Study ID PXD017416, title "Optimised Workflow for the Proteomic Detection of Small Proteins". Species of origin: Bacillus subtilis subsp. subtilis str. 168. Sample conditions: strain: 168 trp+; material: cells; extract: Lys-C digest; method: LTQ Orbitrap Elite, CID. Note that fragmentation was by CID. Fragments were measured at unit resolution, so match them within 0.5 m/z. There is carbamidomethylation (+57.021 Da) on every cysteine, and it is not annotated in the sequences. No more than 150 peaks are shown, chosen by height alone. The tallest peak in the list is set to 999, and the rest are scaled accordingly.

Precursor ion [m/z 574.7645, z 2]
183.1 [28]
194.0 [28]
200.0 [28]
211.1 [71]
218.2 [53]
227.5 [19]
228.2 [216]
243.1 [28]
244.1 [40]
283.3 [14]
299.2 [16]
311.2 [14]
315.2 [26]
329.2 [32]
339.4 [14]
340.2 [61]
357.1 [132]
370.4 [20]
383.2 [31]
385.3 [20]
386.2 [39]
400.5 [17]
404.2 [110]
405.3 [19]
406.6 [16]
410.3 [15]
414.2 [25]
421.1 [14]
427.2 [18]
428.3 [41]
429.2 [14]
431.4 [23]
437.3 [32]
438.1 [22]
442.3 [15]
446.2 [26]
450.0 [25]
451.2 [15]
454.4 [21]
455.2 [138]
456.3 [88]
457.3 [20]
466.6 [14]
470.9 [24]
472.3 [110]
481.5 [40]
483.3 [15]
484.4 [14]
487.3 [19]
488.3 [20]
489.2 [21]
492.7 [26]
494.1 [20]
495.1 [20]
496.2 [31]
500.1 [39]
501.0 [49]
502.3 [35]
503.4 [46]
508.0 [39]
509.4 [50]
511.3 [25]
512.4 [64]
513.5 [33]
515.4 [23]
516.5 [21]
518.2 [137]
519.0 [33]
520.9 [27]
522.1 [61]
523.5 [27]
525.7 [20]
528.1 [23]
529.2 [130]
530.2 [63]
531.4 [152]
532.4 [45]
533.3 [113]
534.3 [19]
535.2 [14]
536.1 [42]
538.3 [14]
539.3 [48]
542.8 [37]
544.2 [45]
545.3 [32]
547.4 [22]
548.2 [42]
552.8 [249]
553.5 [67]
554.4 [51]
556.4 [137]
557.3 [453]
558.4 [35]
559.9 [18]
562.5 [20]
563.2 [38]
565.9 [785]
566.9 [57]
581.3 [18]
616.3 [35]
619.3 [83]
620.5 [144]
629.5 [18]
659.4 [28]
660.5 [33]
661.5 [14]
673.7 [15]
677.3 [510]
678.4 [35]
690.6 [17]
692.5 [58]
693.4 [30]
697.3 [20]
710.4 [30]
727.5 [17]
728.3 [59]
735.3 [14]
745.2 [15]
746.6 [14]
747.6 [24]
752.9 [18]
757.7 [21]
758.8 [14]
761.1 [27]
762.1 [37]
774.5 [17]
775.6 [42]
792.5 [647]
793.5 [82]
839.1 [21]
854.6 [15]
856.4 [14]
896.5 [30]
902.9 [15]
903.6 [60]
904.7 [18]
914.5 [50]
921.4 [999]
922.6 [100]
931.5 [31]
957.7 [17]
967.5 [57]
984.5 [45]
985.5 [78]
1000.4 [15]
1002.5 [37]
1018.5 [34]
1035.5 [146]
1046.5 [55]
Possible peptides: {"LNEDGSEWAK": 0.99}
Theoretical neutral mass: 1147.5146 Da
Mass error: -0.1 ppm
Protein match: Kinase-associated lipoprotein B (kapB, Q08429)
Position in protein: 102-111
Measured neutral mass: 1147.514 Da
Residues whose order the peaks leave open: none
Annotated peaks:
  218.2 y_2
  404.2 y_3
  533.3 y_4
  620.5 y_5
  677.3 y_6
  792.5 y_7
  921.4 y_8
  1035.5 y_9
  518.2 y_9^2
  228.2 b_2
  357.1 b_3
  472.3 b_4
  529.2 b_5
  616.3 b_6
  931.5 b_8
  1002.5 b_9
  386.2 y_3-H2O
  211.1 b_2-NH3
  340.2 b_3-NH3
  455.2 b_4-NH3
  511.3 b_5-H2O
  728.3 b_7-NH3
  984.5 b_9-H2O
  985.5 b_9-NH3
  329.2 a_3
  565.9 precursor-H2O^2
  405.3 y_3 iso1
  534.3 y_4 iso1
  678.4 y_6 iso1
  793.5 y_7 iso1
  922.6 y_8 iso1